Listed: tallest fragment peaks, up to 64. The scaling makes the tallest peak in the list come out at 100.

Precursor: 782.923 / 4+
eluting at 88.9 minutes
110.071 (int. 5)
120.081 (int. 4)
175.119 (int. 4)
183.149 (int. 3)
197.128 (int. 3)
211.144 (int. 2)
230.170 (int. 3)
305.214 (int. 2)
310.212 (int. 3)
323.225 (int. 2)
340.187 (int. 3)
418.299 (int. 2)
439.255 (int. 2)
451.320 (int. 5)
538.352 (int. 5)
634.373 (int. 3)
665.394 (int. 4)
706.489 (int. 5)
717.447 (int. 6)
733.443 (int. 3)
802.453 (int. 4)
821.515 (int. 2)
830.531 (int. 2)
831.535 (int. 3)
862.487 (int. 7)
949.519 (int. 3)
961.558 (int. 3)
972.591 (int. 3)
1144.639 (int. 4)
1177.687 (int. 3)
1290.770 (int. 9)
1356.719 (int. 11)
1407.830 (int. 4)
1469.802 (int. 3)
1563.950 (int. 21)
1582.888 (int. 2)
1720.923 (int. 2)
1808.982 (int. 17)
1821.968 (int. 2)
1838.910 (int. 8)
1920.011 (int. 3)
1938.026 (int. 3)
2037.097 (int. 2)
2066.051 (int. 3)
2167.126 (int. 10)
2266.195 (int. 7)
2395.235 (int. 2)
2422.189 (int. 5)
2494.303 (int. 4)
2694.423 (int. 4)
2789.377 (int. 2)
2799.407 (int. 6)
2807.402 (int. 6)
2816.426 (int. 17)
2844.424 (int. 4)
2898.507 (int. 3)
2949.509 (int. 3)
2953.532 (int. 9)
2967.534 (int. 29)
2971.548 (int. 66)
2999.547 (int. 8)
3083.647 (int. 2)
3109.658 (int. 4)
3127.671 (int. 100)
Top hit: unknown
Observed mass: 3127.663 Da

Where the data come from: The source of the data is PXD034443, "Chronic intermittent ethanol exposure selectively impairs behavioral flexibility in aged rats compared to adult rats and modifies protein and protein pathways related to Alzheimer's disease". The specimen is from Rattus norvegicus. Recorded for this sample: material: hippocampus; time: young adult (8 weeks old at start); tmt mix: ethanol gavage and water gavage rats; fraction: 20. Peptides were generated by digestion with trypsin. The spectra were recorded on Q Exactive HF.